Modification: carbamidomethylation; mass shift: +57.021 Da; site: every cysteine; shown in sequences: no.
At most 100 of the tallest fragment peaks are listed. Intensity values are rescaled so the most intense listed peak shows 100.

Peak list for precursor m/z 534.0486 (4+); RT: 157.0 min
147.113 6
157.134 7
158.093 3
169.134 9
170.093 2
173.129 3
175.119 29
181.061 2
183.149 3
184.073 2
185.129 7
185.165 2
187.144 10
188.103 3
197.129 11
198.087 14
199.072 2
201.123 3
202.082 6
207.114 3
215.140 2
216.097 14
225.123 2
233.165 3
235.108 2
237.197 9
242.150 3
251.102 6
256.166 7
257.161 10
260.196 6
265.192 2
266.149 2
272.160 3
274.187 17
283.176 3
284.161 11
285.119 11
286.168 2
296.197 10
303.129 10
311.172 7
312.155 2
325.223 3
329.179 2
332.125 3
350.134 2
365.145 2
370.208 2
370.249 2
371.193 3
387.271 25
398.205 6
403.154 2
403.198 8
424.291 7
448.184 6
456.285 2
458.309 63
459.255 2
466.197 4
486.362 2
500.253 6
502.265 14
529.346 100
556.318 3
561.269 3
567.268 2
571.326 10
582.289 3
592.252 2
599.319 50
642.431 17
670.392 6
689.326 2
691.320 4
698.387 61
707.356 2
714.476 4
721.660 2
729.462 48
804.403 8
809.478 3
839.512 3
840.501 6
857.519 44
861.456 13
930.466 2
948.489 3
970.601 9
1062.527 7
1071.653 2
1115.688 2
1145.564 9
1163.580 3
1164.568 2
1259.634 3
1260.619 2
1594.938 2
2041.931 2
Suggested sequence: [Gln->pyro-Glu]-QYKPVVYSNTIQSLAAIVR
Reliability: firm
Modifications: cyclisation to pyroglutamate on the N-terminus
Theoretical neutral mass: 2132.1630 Da
Share of listed intensity explained: 81%
Bond coverage: 16 of 18
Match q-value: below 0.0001
Protein: Guanine nucleotide-binding protein G(o) subunit alpha (Gnao1, P18872)
Location: 68-86
Observed mass: 2132.165 Da
Annotation: int(LA-CO) (157.13) | y1-NH3 (158.09) | int(PV-CO) (169.13) | int(SL-CO) (173.13) | y1 (175.12) | int(SN-H2O) (184.07) | int(LA) (185.13) | int(TI-CO) (187.14) | int(NT-CO) (188.10) | int(PV) (197.13) | int(NT-H2O) (198.09) | int(SL) (201.12) | int(SN) (202.08) | int(TI) (215.14) | int(NT) (216.10) | int(IQ) (242.15) | int(YS) (251.10) | int(LAA) (256.17) | y2-NH3 (257.16) | int(SLA) (272.16) | y2 (274.19) | int(SNT-H2O) (285.12) | int(PVV) (296.20) | int(SNT) (303.13) | int(KPV) (325.22) | int(YSN) (365.15) | y3-NH3 (370.25) | y3 (387.27) | b3 (403.20) | int(KPVV) (424.29) | y4 (458.31) | int(YSNT) (466.20) | b4 (500.25) | y5 (529.35) | a5 (571.33) | b10^2 (582.29) | b5 (599.32) | y6 (642.43) | a6 (670.39) | b6 (698.39) | y7 (729.46) | y8-H2O (839.51) | y8-NH3 (840.50) | y8 (857.52) | b7 (861.46) | b8-H2O (930.47) | b8 (948.49) | y9 (970.60) | b9 (1062.53) | y10 (1071.65) | b10-H2O (1145.56) | b10 (1163.58) | b11-NH3 (1259.63)

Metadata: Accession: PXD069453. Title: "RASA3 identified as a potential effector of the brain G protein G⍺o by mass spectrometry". The specimen is from Mus musculus. Sample conditions: material: whole brain lysate immunoprecipitate; treatment: anti-Gαo IP, GTPγS; dose: 100 µM nucleotide; extract: gel plug in-gel tryptic digest. Cleaved with trypsin. Instrument: Q Exactive Plus (fragmentation by HCD).